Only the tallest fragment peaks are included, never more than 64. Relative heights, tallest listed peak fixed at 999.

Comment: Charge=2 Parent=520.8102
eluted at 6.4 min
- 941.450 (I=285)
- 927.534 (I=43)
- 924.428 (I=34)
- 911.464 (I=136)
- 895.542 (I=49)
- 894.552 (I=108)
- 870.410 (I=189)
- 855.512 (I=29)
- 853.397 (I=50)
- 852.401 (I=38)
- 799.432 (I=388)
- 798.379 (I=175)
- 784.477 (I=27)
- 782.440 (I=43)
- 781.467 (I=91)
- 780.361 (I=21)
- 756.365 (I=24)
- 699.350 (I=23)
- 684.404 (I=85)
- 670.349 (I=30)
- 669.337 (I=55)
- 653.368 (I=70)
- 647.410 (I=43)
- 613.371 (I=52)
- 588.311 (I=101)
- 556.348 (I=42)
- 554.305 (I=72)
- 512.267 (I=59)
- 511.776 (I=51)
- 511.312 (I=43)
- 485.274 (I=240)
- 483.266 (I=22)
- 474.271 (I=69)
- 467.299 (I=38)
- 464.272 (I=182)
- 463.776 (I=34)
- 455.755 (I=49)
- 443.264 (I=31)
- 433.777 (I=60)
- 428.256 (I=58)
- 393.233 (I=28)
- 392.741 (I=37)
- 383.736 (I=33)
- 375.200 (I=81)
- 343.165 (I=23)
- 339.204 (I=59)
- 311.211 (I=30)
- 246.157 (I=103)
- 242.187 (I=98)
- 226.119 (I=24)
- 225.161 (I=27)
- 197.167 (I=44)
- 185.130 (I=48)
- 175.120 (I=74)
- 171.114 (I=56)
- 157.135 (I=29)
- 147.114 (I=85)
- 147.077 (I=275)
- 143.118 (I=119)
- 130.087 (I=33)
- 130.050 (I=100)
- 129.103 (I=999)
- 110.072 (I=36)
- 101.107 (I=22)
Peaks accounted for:
y1 147.08
y5 485.27
y6 613.37
y7 684.40
y8 799.43
y9 927.53
y9 2+ 464.27
b2 242.19
b4 428.26
b5 556.35
b8 781.47
b9 894.55
y1-NH3 130.05
y9-NH3 2+ 455.76
b2-NH3 225.16
b3-H2O 339.20
int(PAG) 226.12
int(KDAK) 443.26
Imm-K 101.11
Likeliest peptide: LKDAKPAGIQ (prob. 0.99)
Elemental formula: C46H81N13O14 | Monoisotopic mass: 1039.6026 Da | Intensity explained: 35% | Bonds covered: 7 of 9 | Precursor neutral mass: 1039.606 Da | Residues the ladder does not order: P6-G8
Another precursor seems to contribute: KLEDLHER (2+, m/z 520.29): y1 175.12, y4 554.31, y5 669.34, y6 798.38, y7 911.46

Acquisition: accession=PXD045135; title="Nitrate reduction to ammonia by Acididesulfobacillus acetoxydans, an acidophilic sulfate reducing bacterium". Organism(s): Acididesulfobacillus acetoxydans. Recorded for this sample: strain: DSM 29876; material: cells; medium: anoxic basal medium with glycerol and yeast extract; time: mid-exponential phase; treatment: nitrate as electron acceptor (20 mM nitrate). The digesting enzyme was trypsin. Instrument: Orbitrap Exploris 480; fragmentation: HCD.